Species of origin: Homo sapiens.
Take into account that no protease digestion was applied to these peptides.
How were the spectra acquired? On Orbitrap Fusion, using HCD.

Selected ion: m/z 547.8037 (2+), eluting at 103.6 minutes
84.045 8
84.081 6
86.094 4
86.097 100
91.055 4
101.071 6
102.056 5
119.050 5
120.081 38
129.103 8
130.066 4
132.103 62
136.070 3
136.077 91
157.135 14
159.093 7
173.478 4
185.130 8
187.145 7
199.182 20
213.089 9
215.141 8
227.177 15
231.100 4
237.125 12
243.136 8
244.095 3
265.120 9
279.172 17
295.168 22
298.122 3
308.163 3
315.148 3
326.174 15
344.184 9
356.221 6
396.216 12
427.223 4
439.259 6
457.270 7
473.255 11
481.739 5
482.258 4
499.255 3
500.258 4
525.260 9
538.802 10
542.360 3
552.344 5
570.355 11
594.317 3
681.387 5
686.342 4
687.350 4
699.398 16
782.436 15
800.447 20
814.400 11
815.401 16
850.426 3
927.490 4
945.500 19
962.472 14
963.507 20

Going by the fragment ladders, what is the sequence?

The neutral mass of the precursor (m/z 547.8037, 2+) is 1093.593 Da.

Beginning at water plus a proton (19.018), read the y ions from the C-terminus:
y1 132.103: +113.085 = L/I
y2 295.168: +163.065 = Y
y3 396.216: +101.048 = T
y4 525.260: +129.044 = E
Difference between MH+ and the last y ion: 569.34 = residues left unassigned

b-ion ladder, read starting at the N-terminus, from a single proton (1.007):
b2 227.177: +226.170 = maybe L/I + L/I
b3 356.221: +129.044 = E
b4 457.270: +101.049 = T
b5 570.355: +113.085 = L/I
b6 699.398: +129.043 = E
b7 800.447: +101.049 = T
b8 963.507: +163.060 = Y
From the last b ion to the whole peptide (MH+ - H2O): 113.08 = L/I

Reading, N- to C-terminus: [226.170 Da]ETLETYL (unresolved stretches are given as masses). I and L are not distinguished.

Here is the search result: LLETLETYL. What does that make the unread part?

LL weighs 226.168, for the gap of 226.170.
Calculated mass 1093.591 Da; observed 1093.593 Da.

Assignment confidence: high, 99%
Peak identities: y1 132.103, y2 295.168, y3 396.216, y4 525.260, b2 227.177, b3 356.221, b4 457.270, b5 570.355, b6 699.398, b7 800.447, b8 963.507, y7-18 850.426, b4-18 439.259, b5-18 552.344, b6-18 681.387, b7-18 782.436, b8-18 945.500, a2 199.182, a5 542.360, p-18(2+) 538.802, int TL-28 187.145, int ET-18 213.089, int TL 215.141, int ET 231.100, int TY-28 237.125, int LE 243.136, int TY 265.120, int LET-18 326.174, int LET 344.184, immonium E-18 84.045, immonium L/I 86.097, immonium E 102.056, immonium Y 136.077